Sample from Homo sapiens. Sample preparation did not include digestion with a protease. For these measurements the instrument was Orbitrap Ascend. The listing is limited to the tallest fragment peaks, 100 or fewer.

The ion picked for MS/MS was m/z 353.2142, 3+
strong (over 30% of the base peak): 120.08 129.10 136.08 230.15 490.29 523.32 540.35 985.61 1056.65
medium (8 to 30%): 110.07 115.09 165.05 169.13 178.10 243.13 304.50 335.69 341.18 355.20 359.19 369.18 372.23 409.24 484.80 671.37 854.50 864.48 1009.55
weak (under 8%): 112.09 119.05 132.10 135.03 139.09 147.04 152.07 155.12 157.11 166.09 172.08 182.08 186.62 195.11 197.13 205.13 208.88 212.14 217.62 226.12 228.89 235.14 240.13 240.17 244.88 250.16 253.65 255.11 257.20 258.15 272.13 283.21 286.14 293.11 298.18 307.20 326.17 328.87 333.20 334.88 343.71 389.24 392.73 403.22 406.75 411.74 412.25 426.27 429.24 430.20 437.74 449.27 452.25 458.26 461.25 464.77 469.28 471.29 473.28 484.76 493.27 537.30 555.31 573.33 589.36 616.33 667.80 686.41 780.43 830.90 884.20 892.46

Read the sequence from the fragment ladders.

With a charge of 3+, the precursor at m/z 353.2142 amounts to 1056.621 Da as a neutral molecule.

From a start of water plus a proton (19.018), the y ions read from the C-terminal end:
y1 132.10: +113.08 = L/I
y3 389.24: +257.14 = perhaps E + K, or R + T (order unknown)
y4 490.29: +101.05 = T
y5 589.36: +99.07 = V
y6 686.41: +97.05 = P
The gap from the last y ion to the whole peptide (MH+) is 371.22, which corresponds to an unresolved gap

b ions read from the N-terminal end; the starting point is a proton (1.007):
b2 257.20: +256.19 = a mass that would fit K + K
b3 372.23: +115.03 = D
b4 469.28: +97.05 = P

What the steps support is <gap 256.19>DPVT<gap 257.14>L; they leave the rest open. Mass does not tell L from I, so L stands for either.

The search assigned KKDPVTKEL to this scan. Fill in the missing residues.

256.19: KK, 256.190 by calculation
257.14: KE, 257.138 by calculation
Peptide mass: 1056.618 Da (calculated).

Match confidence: almost certain
Interpreted peaks: 129.10 [b2++], 490.29 [y4+], 359.19 [internal-TKE], 355.20 [b3-NH3+], 243.13 [y2-H2O+], 372.23 [b3+], 341.18 [internal-KDP], 178.10 [b3-NH3++], 426.27 [internal-PVTK], 389.24 [y3+], 132.10 [y1+], 298.18 [internal-PVT], 343.71 [y6++], 257.20 [b2+], 458.26 [internal-VTKE], 469.28 [b4+], 240.17 [b2-NH3+], 186.62 [b3++], 686.41 [y6+], 555.31 [internal-PVTKE], 235.14 [b4++], 589.36 [y5+], 452.25 [b4-NH3+]